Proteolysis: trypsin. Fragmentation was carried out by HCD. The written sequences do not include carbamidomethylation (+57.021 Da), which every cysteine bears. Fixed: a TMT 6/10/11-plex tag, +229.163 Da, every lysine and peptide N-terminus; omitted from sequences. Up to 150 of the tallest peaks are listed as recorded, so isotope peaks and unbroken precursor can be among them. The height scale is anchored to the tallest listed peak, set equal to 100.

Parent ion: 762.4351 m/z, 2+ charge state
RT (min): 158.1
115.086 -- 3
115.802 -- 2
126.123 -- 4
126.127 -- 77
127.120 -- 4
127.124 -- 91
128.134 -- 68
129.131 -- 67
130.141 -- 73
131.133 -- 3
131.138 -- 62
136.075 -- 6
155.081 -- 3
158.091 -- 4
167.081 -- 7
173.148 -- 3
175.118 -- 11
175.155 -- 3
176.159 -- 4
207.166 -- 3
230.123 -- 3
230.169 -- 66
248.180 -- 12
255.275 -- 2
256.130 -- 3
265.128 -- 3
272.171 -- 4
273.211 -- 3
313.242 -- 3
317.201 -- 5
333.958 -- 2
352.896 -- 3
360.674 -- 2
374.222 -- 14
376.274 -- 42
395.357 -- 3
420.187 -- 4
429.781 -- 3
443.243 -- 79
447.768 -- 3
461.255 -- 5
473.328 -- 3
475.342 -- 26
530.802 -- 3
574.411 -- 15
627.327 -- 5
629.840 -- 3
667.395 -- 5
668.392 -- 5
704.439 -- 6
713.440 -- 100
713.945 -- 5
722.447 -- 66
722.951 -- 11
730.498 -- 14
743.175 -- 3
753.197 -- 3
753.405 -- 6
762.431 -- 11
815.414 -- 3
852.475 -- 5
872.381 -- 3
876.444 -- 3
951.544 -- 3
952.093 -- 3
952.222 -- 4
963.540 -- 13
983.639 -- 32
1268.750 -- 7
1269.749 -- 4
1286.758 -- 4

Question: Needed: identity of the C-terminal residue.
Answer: Residue: lysine (K).

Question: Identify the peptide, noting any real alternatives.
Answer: SGS[Phospho]PGVGVVVK
Match probability: 99%

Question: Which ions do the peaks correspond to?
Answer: 713.440: p-H3PO4^2, 127.124: reporter, 443.243: b3-H3PO4, 126.127: reporter, 130.141: reporter, 128.134: reporter, 129.131: reporter, 230.169: cleaved tag, 131.138: reporter, 376.274: y1, 983.639: y8, 475.342: y2, 574.411: y3, 374.222: b2, 730.498: y5, 762.431: p^2, 753.405: b7-H3PO4, 852.475: b8-H3PO4, 317.201: b1, 713.945: p-H3PO4^2 iso1, 127.120: reporter, 126.123: reporter, 951.544: b9-H3PO4, 155.081: internal-PG, 131.133: reporter

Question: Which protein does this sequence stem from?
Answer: Uncharacterized protein (CHLRE_02g147750v5, A0A2K3E3S5), residues 507 to 517.

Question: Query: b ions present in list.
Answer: b1 and b2.